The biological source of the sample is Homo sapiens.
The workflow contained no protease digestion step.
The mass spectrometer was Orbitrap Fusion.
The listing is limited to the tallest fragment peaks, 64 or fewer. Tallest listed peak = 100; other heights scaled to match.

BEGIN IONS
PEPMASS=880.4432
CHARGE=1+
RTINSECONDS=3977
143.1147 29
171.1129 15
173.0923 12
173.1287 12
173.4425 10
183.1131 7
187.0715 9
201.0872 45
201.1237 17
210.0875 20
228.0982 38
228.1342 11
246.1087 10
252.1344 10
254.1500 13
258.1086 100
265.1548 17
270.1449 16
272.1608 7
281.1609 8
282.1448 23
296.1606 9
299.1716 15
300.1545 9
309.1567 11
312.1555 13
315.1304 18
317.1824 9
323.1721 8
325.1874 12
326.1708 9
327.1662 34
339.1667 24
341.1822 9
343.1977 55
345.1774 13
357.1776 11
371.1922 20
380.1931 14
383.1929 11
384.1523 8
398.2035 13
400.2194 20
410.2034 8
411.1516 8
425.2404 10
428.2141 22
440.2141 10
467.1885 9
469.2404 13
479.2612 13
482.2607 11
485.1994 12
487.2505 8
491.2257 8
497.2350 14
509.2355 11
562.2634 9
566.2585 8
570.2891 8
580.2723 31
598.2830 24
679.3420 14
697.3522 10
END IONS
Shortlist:
  AEGIGSTVF: 99%
Mods: none; Elemental formula: C39H61N9O14; Monoisotopic mass: 879.4338 Da; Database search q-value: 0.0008; From protein: BTB/POZ domain-containing protein 10 (BTBD10, Q9BSF8); Protein positions: 217-225; Species: Homo sapiens; Measured neutral mass: 879.436 Da
Matched peaks: a2 (173.0923), b2 (201.0872), int(GST-H2O) (228.0982), int(GIG) (228.1342), int(GST) (246.1087), b3 (258.1086), y2 (265.1548), int(EGI-H2O) (282.1448), int(EGI) (300.1545), a4 (343.1977), int(GSTV) (345.1774), int(EGIG) (357.1776), b4 (371.1922), a5 (400.2194), b5-H2O (410.2034), b5 (428.2141), b6-H2O (497.2350), b7-H2O (598.2830), b8-H2O (697.3522)